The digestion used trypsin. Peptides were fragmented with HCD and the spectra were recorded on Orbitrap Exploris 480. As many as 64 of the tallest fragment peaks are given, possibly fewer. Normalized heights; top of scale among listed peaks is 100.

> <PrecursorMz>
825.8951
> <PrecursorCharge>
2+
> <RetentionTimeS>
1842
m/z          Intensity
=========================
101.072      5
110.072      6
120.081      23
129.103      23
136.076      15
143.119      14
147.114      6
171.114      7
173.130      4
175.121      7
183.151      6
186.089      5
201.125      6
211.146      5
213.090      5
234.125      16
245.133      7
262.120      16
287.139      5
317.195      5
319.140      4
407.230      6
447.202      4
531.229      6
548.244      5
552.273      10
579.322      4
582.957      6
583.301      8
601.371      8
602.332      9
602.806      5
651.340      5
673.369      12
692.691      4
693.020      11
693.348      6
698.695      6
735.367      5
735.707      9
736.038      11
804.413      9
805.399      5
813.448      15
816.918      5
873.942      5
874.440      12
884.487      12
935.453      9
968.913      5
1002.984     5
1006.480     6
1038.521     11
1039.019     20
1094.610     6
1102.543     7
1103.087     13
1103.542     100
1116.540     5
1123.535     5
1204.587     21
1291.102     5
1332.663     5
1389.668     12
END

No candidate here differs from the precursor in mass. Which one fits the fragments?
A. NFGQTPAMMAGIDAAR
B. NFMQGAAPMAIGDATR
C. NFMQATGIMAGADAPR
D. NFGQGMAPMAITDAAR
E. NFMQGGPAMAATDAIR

Which one? A, NFGQTPAMMAGIDAAR. The b and y ion matches total 17 for A, 3 for B, 3 for C, 9 for D and 3 for E.

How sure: near certain
Peak identities: {"y1+": 175.121, "y3+": 317.195, "y6+": 602.332, "y7+": 673.369, "y8+": 804.413, "y9+": 935.453, "y10+": 1006.480, "y11+": 1103.542, "y11++": 552.273, "y12+": 1204.587, "y12++": 602.806, "y13+": 1332.663, "y14+": 1389.668, "b2+": 262.120, "b3+": 319.140, "b4+": 447.202, "b5+": 548.244, "b5-NH3+": 531.229, "a2+": 234.125, "GI-CO internal": 143.119, "GI internal": 171.114, "GQ internal": 186.089, "GQT internal": 287.139, "Imm-Q": 101.072, "Imm-F": 120.081}